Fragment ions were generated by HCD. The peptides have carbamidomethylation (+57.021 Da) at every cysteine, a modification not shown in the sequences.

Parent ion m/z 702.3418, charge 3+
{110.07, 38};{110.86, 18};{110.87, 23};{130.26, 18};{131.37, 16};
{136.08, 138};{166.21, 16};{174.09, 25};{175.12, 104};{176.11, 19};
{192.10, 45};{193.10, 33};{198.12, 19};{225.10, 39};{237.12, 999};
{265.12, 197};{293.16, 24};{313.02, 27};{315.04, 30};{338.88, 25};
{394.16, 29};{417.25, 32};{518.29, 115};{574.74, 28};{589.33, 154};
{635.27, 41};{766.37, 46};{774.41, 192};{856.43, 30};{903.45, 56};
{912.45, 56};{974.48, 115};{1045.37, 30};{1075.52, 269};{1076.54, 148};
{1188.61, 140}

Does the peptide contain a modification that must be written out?
No, none to report.

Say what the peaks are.
237.12 -> a2, 1075.52 -> y10, 265.12 -> b2, 774.41 -> y7, 589.33 -> y5, 1188.61 -> y11, 136.08 -> immonium Y, 518.29 -> y4, 974.48 -> y9, 175.12 -> y1, 903.45 -> y8, 912.45 -> y17-NH3++, 225.10 -> SH internal, 110.07 -> immonium H, 417.25 -> y3, 856.43 -> y16++, 394.16 -> b3

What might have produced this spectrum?
1) TYEEGLSHLTAEGQATLER [high]

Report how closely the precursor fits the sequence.
The mass error is -1.8 ppm, as the calculated m/z is 702.3430.

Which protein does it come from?
Methylosome subunit pICln (CLNS1A, P54105), residues 169 to 187.